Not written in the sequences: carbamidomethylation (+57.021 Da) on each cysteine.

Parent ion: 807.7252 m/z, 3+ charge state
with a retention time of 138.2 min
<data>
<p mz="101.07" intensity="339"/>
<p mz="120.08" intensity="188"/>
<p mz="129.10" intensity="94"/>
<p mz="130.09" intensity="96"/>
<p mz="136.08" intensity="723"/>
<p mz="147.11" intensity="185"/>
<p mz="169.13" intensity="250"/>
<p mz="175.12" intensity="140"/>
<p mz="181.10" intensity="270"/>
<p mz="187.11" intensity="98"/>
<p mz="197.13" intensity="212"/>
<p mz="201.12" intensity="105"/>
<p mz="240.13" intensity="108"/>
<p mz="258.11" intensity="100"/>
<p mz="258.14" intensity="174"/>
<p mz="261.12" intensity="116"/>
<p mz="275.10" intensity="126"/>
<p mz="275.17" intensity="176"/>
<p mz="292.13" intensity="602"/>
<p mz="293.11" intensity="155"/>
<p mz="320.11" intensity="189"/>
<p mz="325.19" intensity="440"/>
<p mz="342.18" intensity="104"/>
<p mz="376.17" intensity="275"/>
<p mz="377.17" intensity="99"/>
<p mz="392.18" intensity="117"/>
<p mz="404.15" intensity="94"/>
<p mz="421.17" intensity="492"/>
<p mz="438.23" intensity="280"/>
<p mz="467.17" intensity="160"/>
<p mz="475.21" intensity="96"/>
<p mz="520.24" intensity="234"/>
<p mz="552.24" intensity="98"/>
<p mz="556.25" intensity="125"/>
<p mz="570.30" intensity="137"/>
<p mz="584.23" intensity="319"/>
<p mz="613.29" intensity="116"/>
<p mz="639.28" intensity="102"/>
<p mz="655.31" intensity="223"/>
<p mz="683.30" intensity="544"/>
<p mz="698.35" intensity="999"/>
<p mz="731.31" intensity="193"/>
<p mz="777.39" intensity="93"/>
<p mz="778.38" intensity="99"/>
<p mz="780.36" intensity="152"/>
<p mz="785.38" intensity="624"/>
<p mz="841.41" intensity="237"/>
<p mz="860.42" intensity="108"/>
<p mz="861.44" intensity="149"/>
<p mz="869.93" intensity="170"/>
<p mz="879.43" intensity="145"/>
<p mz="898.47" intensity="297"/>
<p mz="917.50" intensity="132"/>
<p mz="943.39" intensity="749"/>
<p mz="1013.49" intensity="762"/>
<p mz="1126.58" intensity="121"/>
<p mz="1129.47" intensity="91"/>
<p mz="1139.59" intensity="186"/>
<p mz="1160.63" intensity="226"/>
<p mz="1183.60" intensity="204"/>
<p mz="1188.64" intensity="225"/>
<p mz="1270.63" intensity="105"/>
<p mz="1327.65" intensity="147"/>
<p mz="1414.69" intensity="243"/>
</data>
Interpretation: YQEYVPVQSGSGIDLSPYYQK, probability 99%
Modifications: none
Molecular formula: C111H161N25O36
Precursor error: +0.1 ppm
Intensity explained: 68%
Bond coverage: 18 of 20
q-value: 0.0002
Source protein: ATP-dependent RNA helicase DHX29 (DHX29, A0A8V0YU49)
Protein's organism: Gallus gallus
Residues the ladder does not order: Y1-Q2, P17-Y18
Labelled peaks: 101.07 (Imm-Q), 129.10 (y1-18), 130.09 (y1-17), 136.08 (Imm-Y), 147.11 (y1), 169.13 (internal VP-28), 197.13 (internal VP), 201.12 (internal LS), 258.11 (internal QE), 258.14 (y2-17), 261.12 (internal PY), 275.10 (b2-17), 275.17 (y2), 292.13 (b2), 325.19 (internal PVQ), 392.18 (internal EYV), 404.15 (b3-17), 421.17 (b3), 438.23 (y3), 520.24 (internal QEYV), 552.24 (internal PYYQ), 584.23 (b4), 655.31 (a5), 683.30 (b5), 698.35 (y5), 780.36 (b6), 785.38 (y6), 869.93 (y16^2), 879.43 (b7), 898.47 (y7), 1013.49 (y8), 1126.58 (y9), 1183.60 (y10), 1270.63 (y11), 1327.65 (y12), 1414.69 (y13)

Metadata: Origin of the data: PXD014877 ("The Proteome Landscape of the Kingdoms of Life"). Conditions of this sample: organism: Gallus gallus; fraction: high-pH fraction 7. Digestion of the proteins employed trypsin. Instrument: Q Exactive, HCD.